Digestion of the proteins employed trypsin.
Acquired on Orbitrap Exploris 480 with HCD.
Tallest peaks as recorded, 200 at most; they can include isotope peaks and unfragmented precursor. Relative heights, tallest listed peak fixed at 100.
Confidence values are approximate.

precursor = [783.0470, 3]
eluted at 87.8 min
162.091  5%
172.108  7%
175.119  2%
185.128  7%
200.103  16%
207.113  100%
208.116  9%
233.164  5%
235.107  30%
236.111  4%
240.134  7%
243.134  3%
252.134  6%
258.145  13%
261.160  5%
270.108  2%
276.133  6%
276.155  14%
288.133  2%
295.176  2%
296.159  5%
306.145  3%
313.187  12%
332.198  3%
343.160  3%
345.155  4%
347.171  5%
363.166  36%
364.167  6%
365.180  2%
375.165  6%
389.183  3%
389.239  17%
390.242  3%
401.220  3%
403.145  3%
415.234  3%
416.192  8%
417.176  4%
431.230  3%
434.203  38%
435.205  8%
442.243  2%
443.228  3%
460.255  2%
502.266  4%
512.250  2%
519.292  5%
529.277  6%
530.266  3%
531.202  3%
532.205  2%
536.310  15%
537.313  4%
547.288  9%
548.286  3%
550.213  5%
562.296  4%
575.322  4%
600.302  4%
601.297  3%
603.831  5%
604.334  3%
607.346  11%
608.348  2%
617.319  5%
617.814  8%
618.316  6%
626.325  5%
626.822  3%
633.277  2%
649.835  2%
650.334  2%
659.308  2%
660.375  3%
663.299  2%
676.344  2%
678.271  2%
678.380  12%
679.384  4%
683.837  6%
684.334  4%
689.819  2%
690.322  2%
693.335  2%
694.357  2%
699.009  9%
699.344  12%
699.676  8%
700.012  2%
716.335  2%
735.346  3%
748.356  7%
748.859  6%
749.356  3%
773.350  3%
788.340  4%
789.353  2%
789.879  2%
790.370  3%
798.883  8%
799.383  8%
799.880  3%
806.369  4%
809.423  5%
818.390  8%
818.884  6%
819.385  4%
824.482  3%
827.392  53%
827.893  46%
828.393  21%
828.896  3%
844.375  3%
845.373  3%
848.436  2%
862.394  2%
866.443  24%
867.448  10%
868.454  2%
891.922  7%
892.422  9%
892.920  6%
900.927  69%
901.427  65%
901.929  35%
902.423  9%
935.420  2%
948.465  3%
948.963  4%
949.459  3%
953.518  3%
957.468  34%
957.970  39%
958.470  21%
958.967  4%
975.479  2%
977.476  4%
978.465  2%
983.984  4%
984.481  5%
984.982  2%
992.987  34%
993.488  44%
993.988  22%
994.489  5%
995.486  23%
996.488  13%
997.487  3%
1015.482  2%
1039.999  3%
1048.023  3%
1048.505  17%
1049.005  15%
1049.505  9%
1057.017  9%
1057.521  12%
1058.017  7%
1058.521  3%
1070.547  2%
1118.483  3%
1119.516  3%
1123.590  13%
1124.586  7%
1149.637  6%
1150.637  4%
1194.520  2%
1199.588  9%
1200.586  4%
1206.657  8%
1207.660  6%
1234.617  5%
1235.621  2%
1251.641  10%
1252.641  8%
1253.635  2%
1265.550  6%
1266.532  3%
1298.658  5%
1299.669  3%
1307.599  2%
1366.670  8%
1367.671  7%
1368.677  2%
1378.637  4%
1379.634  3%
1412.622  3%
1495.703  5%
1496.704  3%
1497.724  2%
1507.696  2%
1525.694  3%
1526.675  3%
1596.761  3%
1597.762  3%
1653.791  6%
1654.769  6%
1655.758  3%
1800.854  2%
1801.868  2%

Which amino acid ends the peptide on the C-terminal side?
K (lysine).

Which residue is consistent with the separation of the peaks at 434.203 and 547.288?
The spacing comes out at 113.085. That corresponds to leucine or isoleucine (L/I), residue mass 113.084.

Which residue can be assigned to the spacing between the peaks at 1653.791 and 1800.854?
Gap 147.063: phenylalanine (F), residue mass 147.068.

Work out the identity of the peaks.
  276.155 y2 +EK
  389.239 y3 +L
  536.310 y4 +F
  607.346 y5 +A
  678.380 y6 +A
  809.423 y7 +M
  866.443 y8 +G
  995.486 y9 +E
  1123.590 y10 +K
  562.296 y10^2
  1251.641 y11 +Q
  626.325 y11^2
  1366.670 y12 +D
  683.837 y12^2
  1495.703 y13 +E
  748.356 y13^2
  1596.761 y14 +T
  798.883 y14^2
  1653.791 y15 +G
  827.392 y15^2
  1800.854 y16 +F
  900.927 y16^2
  957.468 y17^2 +L
  992.987 y18^2 +A
  1057.017 y19^2 +Q
  235.107 b2 +SF
  363.166 b3 +Q
  434.203 b4 +A
  547.288 b5 +L
  694.357 b6 +F
  258.145 y2-H2O
  660.375 y6-H2O
  848.436 y8-H2O
  977.476 y9-H2O
  978.465 y9-NH3
  1234.617 y11-NH3
  617.319 y11-H2O^2
  617.814 y11-NH3^2
  789.879 y14-H2O^2
  790.370 y14-NH3^2
  818.390 y15-H2O^2
  891.922 y16-H2O^2
  948.465 y17-H2O^2
  948.963 y17-NH3^2
  983.984 y18-H2O^2
  1048.505 y19-NH3^2
  345.155 b3-H2O
  416.192 b4-H2O
  417.176 b4-NH3
  529.277 b5-H2O
  530.266 b5-NH3
  676.344 b6-H2O
  207.113 a2
  519.292 a5
  172.108 internal-QA-CO
  185.128 internal-AL
  200.103 internal-QA
  233.164 internal-LF-CO
  243.134 internal-LE
  261.160 internal-LF
  276.133 internal-FQ
  288.133 internal-FGT-H2O
  306.145 internal-FGT
  313.187 internal-QAL
  332.198 internal-ALF
  347.171 internal-FQA
  403.145 internal-GTED
  443.228 internal-QKEG
  460.255 internal-FQAL
  208.116 a2+i
  236.111 b2+i
  364.167 b3+i
  390.242 y3+i
  435.205 b4+i
  537.313 y4+i
  608.348 y5+i
  618.316 y11-NH3^2+i
  626.822 y11^2+i
  679.384 y6+i
  684.334 y12^2+i
  748.859 y13^2+i
  749.356 y13^2+2i
  799.383 y14^2+i
  799.880 y14^2+2i
  827.893 y15^2+i
  828.393 y15^2+2i
  828.896 y15^2+3i
  867.448 y8+i
  868.454 y8+2i
  892.422 y16-H2O^2+i
  892.920 y16-H2O^2+2i
  901.427 y16^2+i
  901.929 y16^2+2i
  902.423 y16^2+3i
  949.459 y17-NH3^2+i
  957.970 y17^2+i
  958.470 y17^2+2i
  958.967 y17^2+3i
  984.481 y18-H2O^2+i
  984.982 y18-H2O^2+2i
  993.488 y18^2+i
  993.988 y18^2+2i
  994.489 y18^2+3i
  996.488 y9+i
  997.487 y9+2i
  1049.005 y19-NH3^2+i
  1049.505 y19-NH3^2+2i
  1057.521 y19^2+i
  1058.017 y19^2+2i
  1058.521 y19^2+3i
  1124.586 y10+i
  1235.621 y11-NH3+i
  1252.641 y11+i
  1253.635 y11+2i
  1367.671 y12+i
  1368.677 y12+2i
  1496.704 y13+i
  1597.762 y14+i
  1801.868 y16+i

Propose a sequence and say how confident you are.
SFQALFGTEDQKEGMAAFLEK [99%]